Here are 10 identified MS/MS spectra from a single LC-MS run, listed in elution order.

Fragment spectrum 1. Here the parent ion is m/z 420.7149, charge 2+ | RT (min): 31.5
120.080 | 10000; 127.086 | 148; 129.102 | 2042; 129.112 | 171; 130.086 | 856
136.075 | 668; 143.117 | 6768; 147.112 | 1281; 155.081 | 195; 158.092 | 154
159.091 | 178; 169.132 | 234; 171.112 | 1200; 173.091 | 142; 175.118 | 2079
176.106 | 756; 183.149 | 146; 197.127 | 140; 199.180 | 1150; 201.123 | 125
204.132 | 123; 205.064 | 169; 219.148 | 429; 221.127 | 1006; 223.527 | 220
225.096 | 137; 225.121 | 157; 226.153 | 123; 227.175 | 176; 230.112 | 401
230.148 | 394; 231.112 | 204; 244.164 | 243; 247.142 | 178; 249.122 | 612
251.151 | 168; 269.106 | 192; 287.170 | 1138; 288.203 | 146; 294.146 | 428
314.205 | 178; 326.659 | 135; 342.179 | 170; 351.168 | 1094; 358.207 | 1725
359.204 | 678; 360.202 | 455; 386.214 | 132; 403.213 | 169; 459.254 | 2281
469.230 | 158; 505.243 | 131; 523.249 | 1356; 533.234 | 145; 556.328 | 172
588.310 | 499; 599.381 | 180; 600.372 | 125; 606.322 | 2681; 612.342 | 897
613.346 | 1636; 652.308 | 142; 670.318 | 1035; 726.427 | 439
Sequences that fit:
- GLFTAGM[+15.9949]K (98%)
Residues whose order the peaks leave open: G1-L2, T4-A5
Peak annotations:
| m/z | ion |
|---|---|
| 120.080 | immonium F |
| 129.102 | y1-H2O+ |
| 130.086 | y1-NH3+ |
| 143.117 | a2+ |
| 147.112 | y1+ |
| 155.081 | int(TA-H2O) |
| 171.112 | b2+ |
| 173.091 | int(TA) |
| 205.064 | int(GM[+15.9949]) |
| 221.127 | int(FT-CO) |
| 230.112 | int(TAG) |
| 230.148 | y2-CH4SO+ |
| 231.112 | int(FT-H2O) |
| 249.122 | int(FT) |
| 287.170 | y3-CH4SO+ |
| 294.146 | y2+ |
| 326.659 | y6-H2O++ |
| 351.168 | y3+ |
| 358.207 | y4-CH4SO+ |
| 459.254 | y5-CH4SO+ |
| 505.243 | y5-H2O+ |
| 523.249 | y5+ |
| 606.322 | y6-CH4SO+ |
| 652.308 | y6-H2O+ |
| 670.318 | y6+ |

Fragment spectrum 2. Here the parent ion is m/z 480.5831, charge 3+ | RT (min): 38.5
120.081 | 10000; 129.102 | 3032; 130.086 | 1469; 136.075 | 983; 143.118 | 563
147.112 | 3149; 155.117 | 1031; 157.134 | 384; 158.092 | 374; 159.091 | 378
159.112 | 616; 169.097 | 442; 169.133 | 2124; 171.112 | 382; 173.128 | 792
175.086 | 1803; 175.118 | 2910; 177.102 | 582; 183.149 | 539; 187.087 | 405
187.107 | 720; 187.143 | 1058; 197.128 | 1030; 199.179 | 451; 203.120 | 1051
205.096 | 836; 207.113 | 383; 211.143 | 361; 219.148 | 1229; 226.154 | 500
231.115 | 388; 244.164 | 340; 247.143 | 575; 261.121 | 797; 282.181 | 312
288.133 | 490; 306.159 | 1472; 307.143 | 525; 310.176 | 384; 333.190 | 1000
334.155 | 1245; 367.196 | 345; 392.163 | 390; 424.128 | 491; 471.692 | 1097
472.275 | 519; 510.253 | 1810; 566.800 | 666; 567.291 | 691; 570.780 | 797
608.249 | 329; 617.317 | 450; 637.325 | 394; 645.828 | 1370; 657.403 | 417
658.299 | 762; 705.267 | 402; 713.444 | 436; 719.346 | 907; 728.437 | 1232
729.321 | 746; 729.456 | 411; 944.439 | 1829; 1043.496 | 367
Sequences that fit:
- VSLPVSQATMNHR (90%)
Residues whose order the peaks leave open: V1-S2, S6-A8, T9-H12
Peak annotations:
| m/z | ion |
|---|---|
| 158.092 | y1-NH3+ |
| 159.112 | a2+ |
| 169.097 | b2-H2O+ |
| 175.118 | y1+ |
| 187.107 | b2+ |
| 282.181 | b3-H2O+ |
| 570.780 | y10++ |
| 658.299 | y5+ |
| 944.439 | y8+ |
| 1043.496 | y9+ |

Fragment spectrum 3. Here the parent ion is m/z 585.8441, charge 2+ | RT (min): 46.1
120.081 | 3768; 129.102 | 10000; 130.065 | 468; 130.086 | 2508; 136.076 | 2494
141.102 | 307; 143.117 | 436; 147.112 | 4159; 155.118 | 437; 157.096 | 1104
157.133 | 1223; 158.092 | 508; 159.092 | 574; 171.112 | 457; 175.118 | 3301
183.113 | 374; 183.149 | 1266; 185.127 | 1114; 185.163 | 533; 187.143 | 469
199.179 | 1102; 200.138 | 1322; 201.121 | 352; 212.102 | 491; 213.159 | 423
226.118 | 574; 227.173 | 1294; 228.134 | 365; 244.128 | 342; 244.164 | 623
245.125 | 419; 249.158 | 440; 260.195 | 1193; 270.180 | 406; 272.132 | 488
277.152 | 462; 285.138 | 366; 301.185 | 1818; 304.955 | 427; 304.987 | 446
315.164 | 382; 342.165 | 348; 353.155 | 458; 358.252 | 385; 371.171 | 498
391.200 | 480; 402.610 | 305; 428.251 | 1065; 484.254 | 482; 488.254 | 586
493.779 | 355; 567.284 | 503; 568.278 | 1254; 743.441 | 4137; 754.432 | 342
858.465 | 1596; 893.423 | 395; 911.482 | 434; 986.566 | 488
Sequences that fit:
- IAKDPSWIIK (99%)
Residues whose order the peaks leave open: I1-A2, P5-I8
Peak annotations:
| m/z | ion |
|---|---|
| 129.102 | y1-H2O+ |
| 130.086 | y1-NH3+ |
| 147.112 | y1+ |
| 157.133 | a2+ |
| 159.092 | immonium W |
| 185.127 | b2+ |
| 260.195 | y2+ |
| 315.164 | int(AKD) |
| 371.171 | int(PSW) |
| 391.200 | b7-NH3++ |
| 428.251 | b4+ |
| 484.254 | int(PSWI) |
| 493.779 | y8++ |
| 743.441 | y6+ |
| 858.465 | y7+ |
| 911.482 | b8+ |
| 986.566 | y8+ |

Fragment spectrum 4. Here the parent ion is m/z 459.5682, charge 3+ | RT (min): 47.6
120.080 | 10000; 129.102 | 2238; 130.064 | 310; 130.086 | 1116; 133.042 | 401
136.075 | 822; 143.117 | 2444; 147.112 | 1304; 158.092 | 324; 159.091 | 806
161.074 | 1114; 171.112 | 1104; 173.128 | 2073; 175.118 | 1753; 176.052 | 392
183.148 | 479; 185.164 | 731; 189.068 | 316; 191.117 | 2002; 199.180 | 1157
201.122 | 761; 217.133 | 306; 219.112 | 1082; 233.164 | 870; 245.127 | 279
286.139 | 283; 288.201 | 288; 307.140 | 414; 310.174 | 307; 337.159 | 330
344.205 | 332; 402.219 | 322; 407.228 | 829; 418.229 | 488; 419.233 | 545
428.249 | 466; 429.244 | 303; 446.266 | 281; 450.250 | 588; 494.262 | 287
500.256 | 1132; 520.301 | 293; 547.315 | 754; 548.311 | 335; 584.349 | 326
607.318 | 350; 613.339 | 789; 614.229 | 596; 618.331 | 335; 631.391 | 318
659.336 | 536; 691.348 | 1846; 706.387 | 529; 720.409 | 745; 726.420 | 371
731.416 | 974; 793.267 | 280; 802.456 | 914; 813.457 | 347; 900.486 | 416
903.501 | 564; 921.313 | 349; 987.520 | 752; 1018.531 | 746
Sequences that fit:
- GMGLDTAFRPPSK (99%)
Residues whose order the peaks leave open: G1-M2, G3-L4, P10-S12
Peak annotations:
| m/z | ion |
|---|---|
| 120.080 | immonium F |
| 129.102 | y1-H2O+ |
| 130.086 | y1-NH3+ |
| 147.112 | y1+ |
| 161.074 | a2+ |
| 189.068 | b2+ |
| 286.139 | int(GLD) |
| 428.249 | y4+ |
| 584.349 | y5+ |
| 731.416 | y6+ |
| 802.456 | y7+ |
| 903.501 | y8+ |
| 1018.531 | y9+ |
Probable second peptide in the scan: AFAVSSSLITHSR [z=3] - y1+ 175.118, b2+ 219.112, y4+ 500.256, y5+ 613.339, y6+ 726.420, y7+ 813.457, y8+ 900.486, y9+ 987.520

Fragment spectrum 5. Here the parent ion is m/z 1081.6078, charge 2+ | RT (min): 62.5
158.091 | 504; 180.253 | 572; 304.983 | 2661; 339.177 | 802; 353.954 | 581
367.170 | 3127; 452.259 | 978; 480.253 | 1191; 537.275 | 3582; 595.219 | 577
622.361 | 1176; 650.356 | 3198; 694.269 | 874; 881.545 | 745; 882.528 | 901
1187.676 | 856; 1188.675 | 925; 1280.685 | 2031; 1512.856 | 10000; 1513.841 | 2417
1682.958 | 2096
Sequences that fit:
- SAAHIGLPPVTVHPGQALQLR (90%)
Residues whose order the peaks leave open: S1-H4, P8-R21
Peak annotations:
| m/z | ion |
|---|---|
| 158.091 | y1-NH3+ |
| 339.177 | a4+ |
| 367.170 | b4+ |
| 452.259 | a5+ |
| 480.253 | b5+ |
| 537.275 | b6+ |
| 622.361 | a7+ |
| 650.356 | b7+ |
| 1512.856 | y14+ |
| 1682.958 | y16+ |

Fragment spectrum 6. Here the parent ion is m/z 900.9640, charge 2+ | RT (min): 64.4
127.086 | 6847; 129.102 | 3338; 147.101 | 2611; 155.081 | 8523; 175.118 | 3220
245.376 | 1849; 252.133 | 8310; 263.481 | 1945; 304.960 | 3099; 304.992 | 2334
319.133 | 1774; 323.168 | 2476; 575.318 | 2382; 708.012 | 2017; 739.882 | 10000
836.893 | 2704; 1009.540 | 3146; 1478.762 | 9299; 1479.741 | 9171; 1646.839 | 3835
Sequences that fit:
- GPPAPPSSTPAGVYTVFR (90%)
Residues whose order the peaks leave open: G1-P2, P5-T9, P10-V16
Peak annotations:
| m/z | ion |
|---|---|
| 127.086 | a2+ |
| 155.081 | b2+ |
| 175.118 | y1+ |
| 252.133 | b3+ |
| 323.168 | b4+ |
| 739.882 | y14++ |
| 1009.540 | y9+ |
| 1478.762 | y14+ |
| 1479.741 | b16+ |
| 1646.839 | y16+ |

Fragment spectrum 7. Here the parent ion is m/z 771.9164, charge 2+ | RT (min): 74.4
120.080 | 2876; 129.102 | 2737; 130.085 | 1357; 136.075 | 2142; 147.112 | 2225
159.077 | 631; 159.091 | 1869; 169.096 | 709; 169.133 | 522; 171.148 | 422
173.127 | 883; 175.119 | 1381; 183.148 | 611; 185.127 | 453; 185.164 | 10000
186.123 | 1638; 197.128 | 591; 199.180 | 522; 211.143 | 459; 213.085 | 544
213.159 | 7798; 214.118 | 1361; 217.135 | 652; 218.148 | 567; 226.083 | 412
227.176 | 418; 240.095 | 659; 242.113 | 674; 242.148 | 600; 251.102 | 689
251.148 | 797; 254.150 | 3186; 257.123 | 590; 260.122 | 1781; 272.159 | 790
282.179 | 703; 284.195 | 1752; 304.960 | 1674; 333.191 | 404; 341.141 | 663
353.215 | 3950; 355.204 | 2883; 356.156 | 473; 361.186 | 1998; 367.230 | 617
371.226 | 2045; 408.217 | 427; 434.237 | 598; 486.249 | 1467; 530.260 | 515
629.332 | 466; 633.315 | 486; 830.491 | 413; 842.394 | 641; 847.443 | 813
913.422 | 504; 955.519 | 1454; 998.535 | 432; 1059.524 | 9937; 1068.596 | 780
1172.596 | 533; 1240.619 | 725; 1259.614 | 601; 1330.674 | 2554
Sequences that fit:
- VIASLPDLTFMHAK (99%)
Residues whose order the peaks leave open: V1-I2, P6-D7, L8-T9
Peak annotations:
| m/z | ion |
|---|---|
| 120.080 | immonium F |
| 129.102 | y1-H2O+ |
| 130.085 | y1-NH3+ |
| 147.112 | y1+ |
| 159.077 | int(AS) |
| 183.148 | int(LP-CO) |
| 185.127 | int(IA) |
| 185.164 | a2+ |
| 211.143 | int(LP) |
| 213.085 | int(PD) |
| 213.159 | b2+ |
| 218.148 | y2+ |
| 254.150 | int(IAS-H2O) |
| 272.159 | int(IAS) |
| 284.195 | b3+ |
| 353.215 | b4-H2O+ |
| 355.204 | y3+ |
| 371.226 | b4+ |
| 486.249 | y4+ |
| 530.260 | y9++ |
| 633.315 | y5+ |
| 847.443 | y7+ |
| 1059.524 | y9+ |
| 1172.596 | y10+ |
| 1330.674 | y12+ |

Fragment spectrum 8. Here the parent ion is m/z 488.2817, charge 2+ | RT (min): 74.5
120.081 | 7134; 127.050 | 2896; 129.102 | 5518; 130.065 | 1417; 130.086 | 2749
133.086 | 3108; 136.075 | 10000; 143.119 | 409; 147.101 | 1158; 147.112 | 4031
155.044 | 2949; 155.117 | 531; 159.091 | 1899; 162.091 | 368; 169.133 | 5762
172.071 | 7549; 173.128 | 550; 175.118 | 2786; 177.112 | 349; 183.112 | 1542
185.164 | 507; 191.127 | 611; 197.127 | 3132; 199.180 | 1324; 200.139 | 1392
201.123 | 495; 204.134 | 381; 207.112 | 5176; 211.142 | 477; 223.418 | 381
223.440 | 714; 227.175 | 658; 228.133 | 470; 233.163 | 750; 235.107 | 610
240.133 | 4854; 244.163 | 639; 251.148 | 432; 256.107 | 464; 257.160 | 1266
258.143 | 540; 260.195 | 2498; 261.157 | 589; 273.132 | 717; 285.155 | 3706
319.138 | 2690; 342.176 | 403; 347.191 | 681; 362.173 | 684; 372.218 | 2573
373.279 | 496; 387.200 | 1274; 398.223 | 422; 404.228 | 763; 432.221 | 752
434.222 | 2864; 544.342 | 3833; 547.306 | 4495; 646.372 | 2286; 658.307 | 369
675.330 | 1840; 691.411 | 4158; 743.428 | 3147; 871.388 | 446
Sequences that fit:
- GNIFGNLLK (99%)
Residues whose order the peaks leave open: G1-N2
Peak annotations:
| m/z | ion |
|---|---|
| 120.081 | immonium F |
| 129.102 | y1-H2O+ |
| 130.086 | y1-NH3+ |
| 147.112 | y1+ |
| 155.044 | b2-NH3+ |
| 172.071 | b2+ |
| 244.163 | y4++ |
| 257.160 | a3+ |
| 260.195 | y2+ |
| 285.155 | b3+ |
| 319.138 | int(FGN) |
| 373.279 | y3+ |
| 404.228 | a4+ |
| 432.221 | b4+ |
| 544.342 | y5+ |
| 691.411 | y6+ |

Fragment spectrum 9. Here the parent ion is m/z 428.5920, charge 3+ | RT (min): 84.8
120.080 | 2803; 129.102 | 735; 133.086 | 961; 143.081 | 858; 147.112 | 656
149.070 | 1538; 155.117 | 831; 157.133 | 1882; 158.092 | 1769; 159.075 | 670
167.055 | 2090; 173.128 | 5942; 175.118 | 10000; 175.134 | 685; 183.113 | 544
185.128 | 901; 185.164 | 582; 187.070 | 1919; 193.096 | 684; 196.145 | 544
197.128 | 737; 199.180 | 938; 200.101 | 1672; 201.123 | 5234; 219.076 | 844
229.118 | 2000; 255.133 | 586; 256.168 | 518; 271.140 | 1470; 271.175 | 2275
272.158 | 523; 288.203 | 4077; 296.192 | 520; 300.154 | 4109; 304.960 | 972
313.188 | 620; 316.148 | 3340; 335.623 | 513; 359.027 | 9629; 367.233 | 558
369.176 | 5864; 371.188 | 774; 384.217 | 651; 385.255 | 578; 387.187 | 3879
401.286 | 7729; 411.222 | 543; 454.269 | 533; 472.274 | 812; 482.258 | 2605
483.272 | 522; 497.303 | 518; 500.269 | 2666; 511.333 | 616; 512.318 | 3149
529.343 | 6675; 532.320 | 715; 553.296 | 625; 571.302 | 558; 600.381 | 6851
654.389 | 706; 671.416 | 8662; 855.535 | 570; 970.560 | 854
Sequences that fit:
- LSIDAIAAQLLR (99%)
Residues whose order the peaks leave open: L1-S2
Peak annotations:
| m/z | ion |
|---|---|
| 143.081 | int(AA) |
| 157.133 | int(AI-CO) |
| 158.092 | y1-NH3+ |
| 159.075 | int(DA-CO) |
| 173.128 | a2+ |
| 175.118 | y1+ |
| 183.113 | b2-H2O+ |
| 185.128 | int(AI) |
| 187.070 | int(DA) |
| 200.101 | int(AQ) |
| 201.123 | b2+ |
| 229.118 | int(ID) |
| 271.140 | int(AAQ) |
| 271.175 | y2-NH3+ |
| 288.203 | y2+ |
| 296.192 | b3-H2O+ |
| 300.154 | int(IDA) |
| 313.188 | int(AQL) |
| 316.148 | int(SID) |
| 371.188 | int(DAIA) |
| 387.187 | int(SIDA) |
| 401.286 | y3+ |
| 411.222 | b4-H2O+ |
| 472.274 | a5+ |
| 482.258 | b5-H2O+ |
| 500.269 | b5+ |
| 511.333 | y4-H2O+ |
| 512.318 | y4-NH3+ |
| 529.343 | y4+ |
| 600.381 | y5+ |
| 654.389 | y6-NH3+ |
| 671.416 | y6+ |
| 855.535 | y8+ |
| 970.560 | y9+ |

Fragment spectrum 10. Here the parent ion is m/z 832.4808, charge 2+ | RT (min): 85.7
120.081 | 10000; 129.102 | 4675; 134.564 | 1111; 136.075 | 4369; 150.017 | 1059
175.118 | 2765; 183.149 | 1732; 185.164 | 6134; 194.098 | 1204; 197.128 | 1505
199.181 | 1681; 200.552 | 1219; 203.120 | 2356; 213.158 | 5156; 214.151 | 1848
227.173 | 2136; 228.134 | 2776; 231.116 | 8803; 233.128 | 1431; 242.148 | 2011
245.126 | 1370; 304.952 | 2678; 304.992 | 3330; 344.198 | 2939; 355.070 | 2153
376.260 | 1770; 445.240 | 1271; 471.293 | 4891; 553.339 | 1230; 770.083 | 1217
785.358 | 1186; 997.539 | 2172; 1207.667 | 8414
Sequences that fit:
- MVLLPLPAFEPLPAR (90%)
Residues whose order the peaks leave open: M1-V2, P5-L6, P7-E10, P11-A14
Peak annotations:
| m/z | ion |
|---|---|
| 120.081 | immonium F |
| 175.118 | y1+ |
| 203.120 | a2+ |
| 231.116 | b2+ |
| 344.198 | b3+ |
| 553.339 | y5+ |
| 997.539 | y9+ |
| 1207.667 | y11+ |

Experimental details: The sample under study is from Mus musculus. Sample details: material: male germ cells; fraction: fraction 5. The digestion used trypsin. Spectra from Q Exactive HF, fragmentation method HCD.